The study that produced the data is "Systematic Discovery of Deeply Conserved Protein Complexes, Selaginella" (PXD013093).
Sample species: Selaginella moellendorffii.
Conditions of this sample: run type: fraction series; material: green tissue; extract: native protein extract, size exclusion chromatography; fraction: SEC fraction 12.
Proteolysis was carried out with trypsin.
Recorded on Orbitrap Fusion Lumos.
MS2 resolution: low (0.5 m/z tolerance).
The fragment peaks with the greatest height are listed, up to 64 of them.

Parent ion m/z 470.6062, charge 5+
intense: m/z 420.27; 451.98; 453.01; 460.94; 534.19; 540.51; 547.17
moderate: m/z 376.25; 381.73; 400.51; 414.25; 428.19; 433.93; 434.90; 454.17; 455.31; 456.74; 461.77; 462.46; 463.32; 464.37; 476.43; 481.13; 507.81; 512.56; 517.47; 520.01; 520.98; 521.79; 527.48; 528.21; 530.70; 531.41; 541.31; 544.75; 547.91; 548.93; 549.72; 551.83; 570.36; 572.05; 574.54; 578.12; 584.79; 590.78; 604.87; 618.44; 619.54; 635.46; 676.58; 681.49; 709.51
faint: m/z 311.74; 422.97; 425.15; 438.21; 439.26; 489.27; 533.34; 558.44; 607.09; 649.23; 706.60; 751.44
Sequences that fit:
1. FHAHEEPEDDHHHLADQER, probability 98%
Precursor error: -0.4 ppm; Cleavages seen: 2 of 18; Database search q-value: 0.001; Protein: Uncharacterized protein (SELMODRAFT_410905, D8RG88); Residues: 119-137; Species: Selaginella moellendorffii
Fragment assignments: b(13)+++ 540.51 | y(4) 547.17 | y(12)++ or b(6) 751.44